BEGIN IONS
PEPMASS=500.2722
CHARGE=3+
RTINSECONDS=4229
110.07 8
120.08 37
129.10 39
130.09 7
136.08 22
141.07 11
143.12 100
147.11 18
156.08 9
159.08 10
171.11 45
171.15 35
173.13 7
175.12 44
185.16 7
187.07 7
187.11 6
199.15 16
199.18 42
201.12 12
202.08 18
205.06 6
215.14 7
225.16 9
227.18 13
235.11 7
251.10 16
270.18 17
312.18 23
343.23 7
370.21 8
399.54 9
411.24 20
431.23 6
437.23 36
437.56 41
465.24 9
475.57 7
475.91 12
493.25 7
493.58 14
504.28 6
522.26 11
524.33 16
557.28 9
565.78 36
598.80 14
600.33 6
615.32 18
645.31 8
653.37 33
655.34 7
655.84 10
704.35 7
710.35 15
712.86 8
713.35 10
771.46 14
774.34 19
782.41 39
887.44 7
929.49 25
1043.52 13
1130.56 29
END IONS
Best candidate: GLVVSNFEELVHR, very strong, 99%
Formula: C67H107N19O20
Calculated mass: 1497.7940 Da
Precursor error: +0.5 ppm
Explained intensity: 54%
Bonds covered: 11 of 12
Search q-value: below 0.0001
Neutral mass: 1497.795 Da
Residues the ladder does not order: G1-L2
Annotated peaks:
immonium H 110.07
immonium F 120.08
a2 143.12
b2 171.11
internal-VV-CO 171.15
y1 175.12
internal-VS 187.11
internal-VV 199.15
internal-SN 202.08
b3 270.18
y2 312.18
y3 411.24
y7^2+ 465.24
y8^2+ 522.26
y4 524.33
y9^2+ 565.78
y10^2+ 615.32
y5 653.37
y11-H2O^2+ 655.84
y6 782.41
y7 929.49
y8 1043.52
y9 1130.56

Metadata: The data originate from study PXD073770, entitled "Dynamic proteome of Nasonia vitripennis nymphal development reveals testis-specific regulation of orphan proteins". The analysed material came from Nasonia vitripennis. Digestion: trypsin. Run on Q Exactive HF.